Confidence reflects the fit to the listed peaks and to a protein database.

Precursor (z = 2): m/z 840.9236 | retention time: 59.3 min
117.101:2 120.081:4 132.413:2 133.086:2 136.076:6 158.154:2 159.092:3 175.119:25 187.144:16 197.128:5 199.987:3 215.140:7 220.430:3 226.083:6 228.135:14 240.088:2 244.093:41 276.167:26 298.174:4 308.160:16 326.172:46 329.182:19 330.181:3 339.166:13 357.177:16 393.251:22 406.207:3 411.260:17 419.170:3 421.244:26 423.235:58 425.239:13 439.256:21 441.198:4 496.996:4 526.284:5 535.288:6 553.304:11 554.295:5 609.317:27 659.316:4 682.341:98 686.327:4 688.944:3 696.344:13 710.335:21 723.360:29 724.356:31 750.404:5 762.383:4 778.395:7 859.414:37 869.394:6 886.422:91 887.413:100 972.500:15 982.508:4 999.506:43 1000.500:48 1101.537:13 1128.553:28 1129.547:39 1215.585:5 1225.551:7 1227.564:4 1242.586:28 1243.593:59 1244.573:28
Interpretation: [-17.0265]-QLTLNEIYNWFTR
Confidence: firm, 99%
Alternatives: none
Modifications: cyclisation to pyroglutamate on the N-terminus
Share of listed intensity explained: 67%
Order taken from the database: Q1-T3
Peak identities: 175.119 -> y1, 276.167 -> y2, 423.235 -> y3, 609.317 -> y4, 723.360 -> y5, 886.422 -> y6, 999.506 -> y7, 1128.553 -> y8, 1242.586 -> y9, 326.172 -> b3, 439.256 -> b4, 553.304 -> b5, 682.341 -> b6, 406.207 -> y3-NH3, 869.394 -> y6-NH3, 308.160 -> b3-H2O, 421.244 -> b4-H2O, 535.288 -> b5-H2O, 778.395 -> b7-NH3, 197.128 -> a2, 298.174 -> a3, 411.260 -> a4, 187.144 -> LT-CO internal, 215.140 -> LT internal, 226.083 -> NE-H2O internal, 228.135 -> LN internal, 244.093 -> NE internal, 329.182 -> TLN internal, 339.166 -> LNE-H2O internal, 357.177 -> LNE internal, 120.081 -> imm. F, 136.076 -> imm. Y, 159.092 -> imm. W, 1000.500 -> y7 isotope, 1129.547 -> y8 isotope

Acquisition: The sample under study is from Homo sapiens. Proteolysis was carried out with trypsin. Acquired with HCD fragmentation.